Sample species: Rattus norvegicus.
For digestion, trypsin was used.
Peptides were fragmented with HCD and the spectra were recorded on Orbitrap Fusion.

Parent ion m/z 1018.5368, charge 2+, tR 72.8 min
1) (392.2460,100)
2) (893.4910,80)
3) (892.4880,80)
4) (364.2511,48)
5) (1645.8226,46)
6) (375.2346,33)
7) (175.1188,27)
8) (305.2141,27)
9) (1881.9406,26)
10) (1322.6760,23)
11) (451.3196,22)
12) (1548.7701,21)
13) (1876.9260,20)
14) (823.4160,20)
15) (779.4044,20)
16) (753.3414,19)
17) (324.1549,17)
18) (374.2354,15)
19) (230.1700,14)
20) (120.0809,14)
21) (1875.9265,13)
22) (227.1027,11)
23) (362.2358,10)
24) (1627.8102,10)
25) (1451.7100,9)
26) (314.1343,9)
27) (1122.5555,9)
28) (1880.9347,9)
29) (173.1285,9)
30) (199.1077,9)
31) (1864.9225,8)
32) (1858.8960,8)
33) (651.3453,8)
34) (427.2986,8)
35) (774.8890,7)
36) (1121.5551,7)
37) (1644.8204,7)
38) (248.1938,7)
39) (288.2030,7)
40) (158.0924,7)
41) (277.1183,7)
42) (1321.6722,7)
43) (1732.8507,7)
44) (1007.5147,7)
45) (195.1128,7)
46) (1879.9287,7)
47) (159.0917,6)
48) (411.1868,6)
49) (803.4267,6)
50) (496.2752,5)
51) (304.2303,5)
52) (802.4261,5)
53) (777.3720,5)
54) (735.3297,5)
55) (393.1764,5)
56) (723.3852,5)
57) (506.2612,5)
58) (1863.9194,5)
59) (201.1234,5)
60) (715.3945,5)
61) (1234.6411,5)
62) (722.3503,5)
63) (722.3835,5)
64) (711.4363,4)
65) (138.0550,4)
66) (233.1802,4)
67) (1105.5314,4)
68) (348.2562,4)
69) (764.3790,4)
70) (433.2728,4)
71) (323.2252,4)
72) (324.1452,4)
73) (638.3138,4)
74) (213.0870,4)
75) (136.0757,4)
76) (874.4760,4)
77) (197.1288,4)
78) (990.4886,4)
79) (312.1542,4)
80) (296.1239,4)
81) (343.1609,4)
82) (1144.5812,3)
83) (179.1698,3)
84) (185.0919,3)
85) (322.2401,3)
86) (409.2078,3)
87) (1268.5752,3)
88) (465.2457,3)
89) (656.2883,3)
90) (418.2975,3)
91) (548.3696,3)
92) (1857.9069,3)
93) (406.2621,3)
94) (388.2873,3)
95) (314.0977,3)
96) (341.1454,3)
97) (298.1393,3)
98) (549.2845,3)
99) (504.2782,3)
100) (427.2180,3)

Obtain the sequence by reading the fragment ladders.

The precursor appears at m/z 1018.5368 with charge 2+; its neutral mass is 2035.059 Da.

y series from the C-terminal end, starting value H2O + H+ (19.018):
y1 175.1188: +156.1010 = R
y2 288.2030: +113.0842 = L/I
y3 375.2346: +87.0316 = S
y4 504.2782: +129.0436 = E
y5 651.3453: +147.0671 = F
y6 722.3835: +71.0382 = A
y7 779.4044: +57.0209 = G
y8 892.4880: +113.0836 = L/I
y9 1007.5147: +115.0267 = D
y10 1121.5551: +114.0404 = N
y11 1234.6411: +113.0860 = L/I
y12 1321.6722: +87.0311 = S
y? 1644.8204: +323.1482 = a gap, perhaps H + W
Subtracting the last y ion from MH+: 391.25 = S with the terminal +304.21

b fragments, read from the N-terminus, starting with one proton (1.007):
b1 392.2460: +391.2387 = S with the terminal +304.21
b? 715.3945: +323.1485 = a gap, perhaps H + W
b? 802.4261: +87.0316 = S
b? 1144.5812: +342.1551 = an unread stretch

Together the steps give (+304.21)-S[gap 323.1485]SLNDLGAFESLR, with each open stretch written as its mass. Read L as L or I.

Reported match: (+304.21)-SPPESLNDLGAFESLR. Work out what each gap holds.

- PPE: calculated 323.148, observed 323.1485
Total: 2035.055 Da calculated, 2035.059 Da from the precursor.

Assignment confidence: 99%
Labelled peaks:
m/z 392.2460: b1+
m/z 893.4910: y8+ isotope
m/z 892.4880: y8+
m/z 364.2511: a1+
m/z 375.2346: y3+
m/z 175.1188: y1+
m/z 305.2141: whole tag
m/z 779.4044: y7+
m/z 324.1549: int. PPE
m/z 120.0809: imm F
m/z 314.1343: int. PES
m/z 1122.5555: y10+ isotope
m/z 651.3453: y5+
m/z 1121.5551: y10+
m/z 1644.8204: y15+
m/z 288.2030: y2+
m/z 158.0924: y1-NH3+
m/z 1321.6722: y12+
m/z 1007.5147: y9+
m/z 411.1868: int. PPES
m/z 802.4261: b5+
m/z 715.3945: b4+
m/z 1234.6411: y11+
m/z 722.3835: y6+
m/z 638.3138: int. PPESLN
m/z 874.4760: y8-H2O+
m/z 990.4886: y9-NH3+
m/z 296.1239: int. PES-H2O
m/z 343.1609: int. LND
m/z 1144.5812: b8+
m/z 656.2883: int. PESLND
m/z 504.2782: y4+
m/z 427.2180: int. PESL